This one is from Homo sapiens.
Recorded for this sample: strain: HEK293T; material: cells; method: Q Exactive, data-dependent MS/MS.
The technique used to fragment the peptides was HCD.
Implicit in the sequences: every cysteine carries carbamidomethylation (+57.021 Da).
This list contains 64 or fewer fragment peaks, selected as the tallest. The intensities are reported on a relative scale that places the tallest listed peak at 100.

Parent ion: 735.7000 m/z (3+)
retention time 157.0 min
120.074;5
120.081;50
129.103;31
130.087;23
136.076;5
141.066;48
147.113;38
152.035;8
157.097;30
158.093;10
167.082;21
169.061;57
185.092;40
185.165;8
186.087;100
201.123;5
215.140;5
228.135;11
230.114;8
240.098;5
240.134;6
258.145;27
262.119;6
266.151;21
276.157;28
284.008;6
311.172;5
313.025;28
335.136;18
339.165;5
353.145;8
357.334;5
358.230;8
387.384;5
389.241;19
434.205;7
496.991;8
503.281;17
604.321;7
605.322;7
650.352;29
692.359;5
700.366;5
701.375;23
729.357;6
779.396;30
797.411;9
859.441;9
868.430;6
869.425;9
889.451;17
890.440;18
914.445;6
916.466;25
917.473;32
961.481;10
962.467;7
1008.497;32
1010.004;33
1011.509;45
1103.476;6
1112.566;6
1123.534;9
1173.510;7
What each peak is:
* 186.087 = b2
* 169.061 = b2-NH3
* 120.081 = immonium F
* 185.092 = internal PS
* 147.113 = y1
* 1010.004 = y17^2
* 1008.497 = y8
* 129.103 = y1-H2O
* 779.396 = y6
* 157.097 = internal PS-CO
* 650.352 = y5
* 276.157 = y2
* 258.145 = y2-H2O
* 130.087 = y1-NH3
* 167.082 = internal PS-H2O
* 389.241 = y3
* 889.451 = y7-H2O
* 503.281 = y4
* 228.135 = internal NL
* 961.481 = y16^2
* 158.093 = a2
* 1123.534 = y9
* 230.114 = internal TQ
* 353.145 = b4-NH3
* 729.357 = precursor-H2O^3
* 262.119 = internal FN
* 868.430 = y14^2
Leading candidate: ANPSVLERDVDTQEFNLEK isolated at M+1
Confidence: 90%
Formula: C94H150N26O35
Calculated monoisotopic mass: 2203.0757 Da
Matched intensity: 61%
Backbone bonds with an ion: 11 of 18
From protein: 40S small subunit processome assembly factor 1 (FSAF1, Q8NDD1)
Protein's organism: Homo sapiens